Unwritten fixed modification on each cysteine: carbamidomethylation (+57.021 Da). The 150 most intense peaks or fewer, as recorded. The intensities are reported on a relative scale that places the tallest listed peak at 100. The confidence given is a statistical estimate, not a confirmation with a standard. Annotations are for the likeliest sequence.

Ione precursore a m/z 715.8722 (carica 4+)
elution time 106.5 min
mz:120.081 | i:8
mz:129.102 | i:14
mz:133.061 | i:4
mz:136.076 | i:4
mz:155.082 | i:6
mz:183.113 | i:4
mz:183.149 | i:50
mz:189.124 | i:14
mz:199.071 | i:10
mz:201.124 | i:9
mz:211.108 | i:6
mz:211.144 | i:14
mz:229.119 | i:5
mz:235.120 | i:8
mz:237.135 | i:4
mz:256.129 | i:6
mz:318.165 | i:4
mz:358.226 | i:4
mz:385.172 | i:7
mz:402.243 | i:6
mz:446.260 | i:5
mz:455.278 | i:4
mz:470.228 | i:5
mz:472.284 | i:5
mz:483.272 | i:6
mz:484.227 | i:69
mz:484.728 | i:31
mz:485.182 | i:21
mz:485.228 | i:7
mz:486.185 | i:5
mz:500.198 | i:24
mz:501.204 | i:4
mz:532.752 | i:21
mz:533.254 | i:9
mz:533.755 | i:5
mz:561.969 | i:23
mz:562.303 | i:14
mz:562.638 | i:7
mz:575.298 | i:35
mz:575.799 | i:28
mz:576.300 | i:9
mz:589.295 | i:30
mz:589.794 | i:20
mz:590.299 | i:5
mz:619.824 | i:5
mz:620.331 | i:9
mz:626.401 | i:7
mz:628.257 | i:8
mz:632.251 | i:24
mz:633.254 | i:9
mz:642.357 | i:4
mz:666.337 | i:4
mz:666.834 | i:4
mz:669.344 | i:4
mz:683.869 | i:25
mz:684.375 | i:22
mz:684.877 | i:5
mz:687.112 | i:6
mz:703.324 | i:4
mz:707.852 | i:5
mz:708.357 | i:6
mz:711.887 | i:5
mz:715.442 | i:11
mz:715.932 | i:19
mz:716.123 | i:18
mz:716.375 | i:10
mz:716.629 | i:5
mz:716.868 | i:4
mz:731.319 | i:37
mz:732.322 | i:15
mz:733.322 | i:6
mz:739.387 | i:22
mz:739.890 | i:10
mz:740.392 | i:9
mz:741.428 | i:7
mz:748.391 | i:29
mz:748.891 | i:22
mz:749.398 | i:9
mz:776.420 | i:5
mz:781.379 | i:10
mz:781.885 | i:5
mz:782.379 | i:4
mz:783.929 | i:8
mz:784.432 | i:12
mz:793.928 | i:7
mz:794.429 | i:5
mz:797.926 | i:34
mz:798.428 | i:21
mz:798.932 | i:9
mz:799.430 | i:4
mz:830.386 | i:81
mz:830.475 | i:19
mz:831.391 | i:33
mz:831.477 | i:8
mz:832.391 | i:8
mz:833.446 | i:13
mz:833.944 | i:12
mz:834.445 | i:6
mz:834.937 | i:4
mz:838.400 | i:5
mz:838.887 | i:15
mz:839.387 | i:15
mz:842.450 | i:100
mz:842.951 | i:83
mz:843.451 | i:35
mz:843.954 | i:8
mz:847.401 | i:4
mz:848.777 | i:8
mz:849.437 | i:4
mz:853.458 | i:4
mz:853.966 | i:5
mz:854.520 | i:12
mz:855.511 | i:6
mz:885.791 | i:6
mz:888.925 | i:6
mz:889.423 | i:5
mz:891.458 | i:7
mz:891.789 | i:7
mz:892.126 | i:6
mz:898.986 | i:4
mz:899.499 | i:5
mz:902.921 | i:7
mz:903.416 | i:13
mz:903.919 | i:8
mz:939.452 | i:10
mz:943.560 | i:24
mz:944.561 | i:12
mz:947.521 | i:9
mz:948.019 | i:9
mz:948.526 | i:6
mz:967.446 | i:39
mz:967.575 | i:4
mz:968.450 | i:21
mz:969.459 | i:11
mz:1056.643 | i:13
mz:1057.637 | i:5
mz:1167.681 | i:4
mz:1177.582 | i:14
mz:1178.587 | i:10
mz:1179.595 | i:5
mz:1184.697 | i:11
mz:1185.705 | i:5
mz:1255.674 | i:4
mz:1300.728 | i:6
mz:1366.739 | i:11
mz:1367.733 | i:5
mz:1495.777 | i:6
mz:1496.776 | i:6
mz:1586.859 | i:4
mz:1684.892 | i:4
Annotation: y(2) +VA at 189.124 | y(3) +E at 318.165 | y(4) +K at 446.260 | y(6)^2+ +RL at 358.226 | y(7) +D at 830.475 | y(8) +I at 943.560 | y(8)^2+ at 472.284 | y(9) +L at 1056.643 | y(10) +Q at 1184.697 | y(14)^2+ at 793.928 | y(15)^2+ +P at 842.450 | y(15)^3+ at 561.969 | y(16)^2+ +L at 898.986 | y(17)^2+ +P at 947.521 | b(4) at 485.182 | b(5) +F at 632.251 | b(6) +V at 731.319 | b(7) +V at 830.386 | b(8) +H at 967.446 | b(8)^2+ at 484.227 | b(9)^2+ +P at 532.752 | b(10) +L at 1177.582 | b(10)^2+ at 589.295 | b(12)^2+ +PG at 666.337 | b(14)^2+ +TE at 781.379 | b(15)^2+ +D at 838.887 | b(16)^2+ +Q at 902.921 | b(23)^3+ at 891.458 | y(10)-NH3 at 1167.681 | y(15)-H2O^2+ at 833.446 | b(2)-H2O at 199.071 | b(13)-H2O^2+ at 707.852 | a(6) at 703.324 | a(8) at 939.452 | internal PG at 155.082 | internal PL-CO at 183.149 | internal ID-CO at 201.124 | internal PL at 211.144 | internal ID at 229.119 | internal HP at 235.120 | internal VH at 237.135 | internal PGT at 256.129 | internal PGTE at 385.172 | internal HFVV at 483.272 | internal PGTED at 500.198 | internal PGTEDQ at 628.257 | F immonium at 120.081 | b(8)^2+ isotope at 484.728 | b(8)^2+ 2nd isotope at 485.228 | b(4) isotope at 486.185 | internal PGTED isotope at 501.204 | b(9)^2+ isotope at 533.254 | b(9)^2+ 2nd isotope at 533.755 | y(15)^3+ isotope at 562.303 | y(15)^3+ 2nd isotope at 562.638 | b(10)^2+ isotope at 589.794 | b(10)^2+ 2nd isotope at 590.299 | b(5) isotope at 633.254 | b(12)^2+ isotope at 666.834 | b(13)-H2O^2+ isotope at 708.357 | b(6) isotope at 732.322 | b(6) 2nd isotope at 733.322 | b(14)^2+ isotope at 781.885 | b(14)^2+ 2nd isotope at 782.379 | y(14)^2+ isotope at 794.429 | b(7) isotope at 831.391 | y(7) isotope at 831.477 | b(7) 2nd isotope at 832.391 | y(15)-H2O^2+ isotope at 833.944 | y(15)-H2O^2+ 2nd isotope at 834.445 | b(15)^2+ isotope at 839.387 | y(15)^2+ isotope at 842.951 | y(15)^2+ 2nd isotope at 843.451 | y(15)^2+ 3rd isotope at 843.954 | b(23)^3+ isotope at 891.789 | b(23)^3+ 2nd isotope at 892.126 | b(16)^2+ isotope at 903.416 | b(16)^2+ 2nd isotope at 903.919 | y(8) isotope at 944.561 | y(17)^2+ isotope at 948.019 | y(17)^2+ 2nd isotope at 948.526 | b(8) isotope at 968.450 | b(8) 2nd isotope at 969.459 | y(9) isotope at 1057.637 | b(10) isotope at 1178.587 | b(10) 2nd isotope at 1179.595 | y(10) isotope at 1185.705
Match: [+42.0106]-SSMHFVVHPLPGTEDQLIDRLKEVA, 99%
PTMs: acetylation on the N-terminus | Bonds covered: 18 of 24 | Source protein: HECT-type E3 ubiquitin transferase (LOC113492745, A0A7E5VD20) | Protein's organism: Trichoplusia ni | Order not fixed by the main ion series: S1-H4, T13-E14, R20-L21, V24-A25

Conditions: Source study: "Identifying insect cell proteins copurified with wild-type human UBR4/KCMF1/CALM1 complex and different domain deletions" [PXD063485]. Organism: Trichoplusia ni. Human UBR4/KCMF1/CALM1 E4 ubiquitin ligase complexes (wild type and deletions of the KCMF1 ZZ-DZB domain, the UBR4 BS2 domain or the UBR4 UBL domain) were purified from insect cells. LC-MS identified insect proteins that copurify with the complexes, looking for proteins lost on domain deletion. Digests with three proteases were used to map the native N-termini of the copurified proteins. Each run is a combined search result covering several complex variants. Sample details: strain: High Five cells; material: purified recombinant human UBR4/KCMF1/CALM1 complex with copurified insect proteins; extract: HisTrap affinity and size-exclusion purification. The protease here was Asp-N. Note that the data were acquired on Orbitrap Exploris 480 with HCD fragmentation.